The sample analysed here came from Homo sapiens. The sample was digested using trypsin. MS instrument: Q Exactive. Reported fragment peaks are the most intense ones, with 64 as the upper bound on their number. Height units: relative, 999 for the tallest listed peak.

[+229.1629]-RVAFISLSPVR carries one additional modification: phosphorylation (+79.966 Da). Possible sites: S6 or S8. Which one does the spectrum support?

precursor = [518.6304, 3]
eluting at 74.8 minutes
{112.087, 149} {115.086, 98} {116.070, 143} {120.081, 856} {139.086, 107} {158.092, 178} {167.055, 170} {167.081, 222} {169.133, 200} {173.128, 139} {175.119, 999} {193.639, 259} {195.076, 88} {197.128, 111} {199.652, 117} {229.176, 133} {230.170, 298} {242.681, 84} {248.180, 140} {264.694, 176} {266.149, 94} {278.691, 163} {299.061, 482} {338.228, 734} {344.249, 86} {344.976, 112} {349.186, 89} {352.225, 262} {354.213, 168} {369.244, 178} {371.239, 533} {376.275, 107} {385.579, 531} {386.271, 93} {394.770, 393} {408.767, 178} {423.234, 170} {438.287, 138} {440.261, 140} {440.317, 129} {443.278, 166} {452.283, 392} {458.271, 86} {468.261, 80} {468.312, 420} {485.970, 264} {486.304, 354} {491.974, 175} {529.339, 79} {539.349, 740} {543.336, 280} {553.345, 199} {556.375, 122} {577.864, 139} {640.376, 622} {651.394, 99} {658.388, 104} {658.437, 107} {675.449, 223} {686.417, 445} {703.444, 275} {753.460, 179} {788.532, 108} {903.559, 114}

The modification is on S8: [+229.1629]-RVAFISLS[+79.9663]PVR. b6^2 at 452.283 and b6 at 903.559: consistent with S8, not with S6.

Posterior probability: 0.99
Peaks accounted for: 112.09: imm. R-NH3, 120.08: imm. F, 158.09: y1-NH3, 169.13: int. PV-CO, 175.12: y1, 193.64: b1^2, 197.13: int. PV, 230.17: whole tag, 278.69: b3^2, 352.23: b4^2, 354.21: y3-NH3, 371.24: y3, 386.27: b1, 408.77: b5^2, 440.26: y4-H3PO4, 443.28: b6-H2O^2, 452.28: b6^2, 468.31: b2-NH3, 485.97: prec-H3PO4^3, 486.30: prec-H3PO4^3+i, 539.35: b3-NH3, 543.34: b8-H3PO4^2, 553.35: y5-H3PO4, 556.38: b3, 640.38: y6-H3PO4, 675.45: a4, 686.42: b4-NH3, 703.44: b4, 753.46: y7-H3PO4, 903.56: b6